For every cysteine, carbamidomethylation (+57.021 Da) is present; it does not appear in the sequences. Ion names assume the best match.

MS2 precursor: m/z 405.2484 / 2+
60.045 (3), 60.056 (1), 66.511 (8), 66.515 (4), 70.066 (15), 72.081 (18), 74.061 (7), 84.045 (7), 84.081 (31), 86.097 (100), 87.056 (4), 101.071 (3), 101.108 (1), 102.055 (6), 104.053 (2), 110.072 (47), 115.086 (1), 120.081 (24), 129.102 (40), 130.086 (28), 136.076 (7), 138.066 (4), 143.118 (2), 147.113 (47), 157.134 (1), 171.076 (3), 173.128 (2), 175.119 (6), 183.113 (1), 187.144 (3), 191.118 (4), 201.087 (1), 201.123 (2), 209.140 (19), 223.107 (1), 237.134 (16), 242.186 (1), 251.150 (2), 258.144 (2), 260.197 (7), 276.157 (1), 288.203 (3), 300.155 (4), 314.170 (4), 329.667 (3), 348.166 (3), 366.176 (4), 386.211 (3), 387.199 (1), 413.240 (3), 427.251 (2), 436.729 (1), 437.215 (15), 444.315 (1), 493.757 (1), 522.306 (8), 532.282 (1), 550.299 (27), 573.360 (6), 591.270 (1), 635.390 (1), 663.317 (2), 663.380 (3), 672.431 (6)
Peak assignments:
147.113 → y1 +K
260.197 → y2 +I
444.315 → y4 +AL
573.360 → y5 +E
672.431 → y6 +V
237.134 → b2 +HV
366.176 → b3 +E
437.215 → b4 +A
550.299 → b5 +L
663.380 → b6 +I
129.102 → y1-H2O
130.086 → y1-NH3
242.186 → y2-H2O
348.166 → b3-H2O
532.282 → b5-H2O
209.140 → a2
522.306 → a5
635.390 → a6
201.087 → internal-EA
300.155 → internal-VEA
314.170 → internal-EAL
413.240 → internal-VEAL
427.251 → internal-EALI
72.081 → Imm-V
84.045 → Imm-E-H2O
84.081 → Imm-K-NH3
86.097 → Imm-L/I
101.108 → Imm-K
102.055 → Imm-E
110.072 → Imm-H
Shortlist: {"HVEALIK": 0.99}
Mods: none
Molecular formula: C37H64N10O10
Error: +1.9 ppm
Matched intensity: 78%
Cleavages seen: 6 of 6
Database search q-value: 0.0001
Protein match: Chaperone protein DnaJ (GL50803_0015148, A8BUQ4)
Residues the ladder does not order: none

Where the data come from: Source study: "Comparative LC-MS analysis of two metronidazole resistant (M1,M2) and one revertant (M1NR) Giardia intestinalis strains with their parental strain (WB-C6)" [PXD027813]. The sample was taken from Giardia lamblia ATCC 50803. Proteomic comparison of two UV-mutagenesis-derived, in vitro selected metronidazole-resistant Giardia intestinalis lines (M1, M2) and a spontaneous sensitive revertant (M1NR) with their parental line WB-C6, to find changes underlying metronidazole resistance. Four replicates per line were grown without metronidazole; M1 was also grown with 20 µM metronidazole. Conditions of this sample: material: trophozoite cells; medium: TYI-S-33; strain: WB-C6; genotype: parental, metronidazole sensitive. Enzyme used for proteolysis: trypsin. Which instrument and fragmentation? Q Exactive Plus and HCD.